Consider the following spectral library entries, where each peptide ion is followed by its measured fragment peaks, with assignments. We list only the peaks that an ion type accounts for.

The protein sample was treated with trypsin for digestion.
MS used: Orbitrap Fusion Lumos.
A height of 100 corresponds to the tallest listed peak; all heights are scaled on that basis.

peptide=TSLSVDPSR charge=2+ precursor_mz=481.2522
(159.112, 1) int(SV-CO)
(161.092, 19) a2
(171.076, 6) b2-H2O
(173.128, 10) int(SL-CO)
(175.119, 9) y1
(185.092, 1) int(PS)
(187.107, 2) int(SV)
(189.087, 19) b2
(201.123, 7) int(SL)
(270.145, 2) int(SLS-H2O)
(284.160, 12) b3-H2O
(288.156, 1) int(SLS)
(302.134, 1) int(SVD)
(302.170, 1) b3
(341.190, 3) y3-H2O
(342.176, 6) y3-NH3
(359.203, 100) y3
(371.191, 5) b4-H2O
(389.202, 2) b4
(415.218, 1) int(LSVD)
(421.724, 1) y8-H2O++
(457.202, 2) y4-NH3
(474.230, 16) y4
(573.298, 18) y5
(642.319, 2) y6-H2O
(643.301, 1) y6-NH3
(660.330, 75) y6
(755.400, 3) y7-H2O
(773.414, 33) y7
(860.443, 7) y8
Confidence in the match: 0.99

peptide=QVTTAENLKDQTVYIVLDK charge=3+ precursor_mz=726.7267
(101.071, 28) a1
(129.102, 67) y1-H2O
(130.086, 21) y1-NH3
(136.075, 27) imm. Y
(147.113, 38) y1
(200.139, 100) a2
(210.123, 23) b2-H2O
(211.108, 14) b2-NH3
(228.134, 36) b2
(262.139, 72) y2
(311.171, 28) b3-H2O
(312.155, 22) b3-NH3
(375.223, 94) y3
(474.293, 67) y4
(587.378, 31) y5
(750.439, 66) y6
(774.926, 14) y13++
(849.505, 30) y7
(950.552, 28) y8
(1078.623, 17) y9
(1193.640, 68) y10
(1321.733, 24) y11
(1659.884, 32) y14-H2O
(1748.941, 44) y15
(1849.992, 32) y16
(1951.036, 57) y17
Confidence in the match: 0.99